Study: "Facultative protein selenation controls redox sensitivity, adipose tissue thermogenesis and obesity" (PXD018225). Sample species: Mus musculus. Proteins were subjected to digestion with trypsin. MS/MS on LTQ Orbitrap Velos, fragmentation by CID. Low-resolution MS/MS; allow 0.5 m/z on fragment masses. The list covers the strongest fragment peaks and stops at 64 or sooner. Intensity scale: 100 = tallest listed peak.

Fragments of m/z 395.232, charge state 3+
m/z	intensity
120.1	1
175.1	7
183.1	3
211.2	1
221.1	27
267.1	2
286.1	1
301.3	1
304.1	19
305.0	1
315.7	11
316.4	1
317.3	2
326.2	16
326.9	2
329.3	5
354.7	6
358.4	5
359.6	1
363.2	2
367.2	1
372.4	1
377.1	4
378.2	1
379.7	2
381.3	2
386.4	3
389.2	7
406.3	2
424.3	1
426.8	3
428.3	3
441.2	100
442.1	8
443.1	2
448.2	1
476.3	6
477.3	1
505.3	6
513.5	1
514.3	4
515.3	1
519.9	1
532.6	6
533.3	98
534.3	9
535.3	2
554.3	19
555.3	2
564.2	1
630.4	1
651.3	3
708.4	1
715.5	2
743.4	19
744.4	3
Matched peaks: 175.1 y1; 221.1 y3^2; 304.1 y2; 315.7 b4^2; 326.2 y5^2; 329.3 b1; 354.7 y6^2; 428.3 y7^2; 441.2 y3; 442.1 y3+i; 476.3 b2; 477.3 b2+i; 533.3 b3; 534.3 b3+i; 554.3 y4; 555.3 y4+i; 651.3 y5; 743.4 b5; 744.4 b5+i
Leading candidate: [TMT6plex]-VFGPIHER
Chance of being right: 99%
PTMs: a TMT 6/10/11-plex tag on the N-terminus; Elemental formula: C52[13C]4H87N14[15N]O13; Calculated mass: 1182.6712 Da; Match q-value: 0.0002; Source protein: UDP-N-acetylglucosamine--dolichyl-phosphate N-acetylglucosaminephosphotransferase (Dpagt1, P42867); Organism: Mus musculus; Order taken from the database: none